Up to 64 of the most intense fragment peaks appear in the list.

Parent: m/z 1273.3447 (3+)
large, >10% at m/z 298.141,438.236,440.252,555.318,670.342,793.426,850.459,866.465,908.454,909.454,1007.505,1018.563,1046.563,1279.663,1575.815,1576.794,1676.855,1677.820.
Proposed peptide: LSGSSYRVPVPTGSIVDLTIVTPAEGLTVDQVNAAYK
Conf.: tentative
Other candidates: none close
Precursor neutral mass: 3817.012 Da
Fragment annotation: 298.141 int. PAE; 555.318 int. PTGSIV; 793.426 y7; 850.459 b8; 908.454 y8; 909.454 y8 isotope; 1007.505 y9; 1046.563 b10; 1575.815 y15; 1676.855 y16

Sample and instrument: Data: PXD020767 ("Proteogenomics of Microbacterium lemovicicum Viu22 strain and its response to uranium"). Species sampled: Microbacterium sp. LEw-1055. The sample: strain: Viu22. The digest was prepared with trypsin. Data acquired on Q Exactive HF.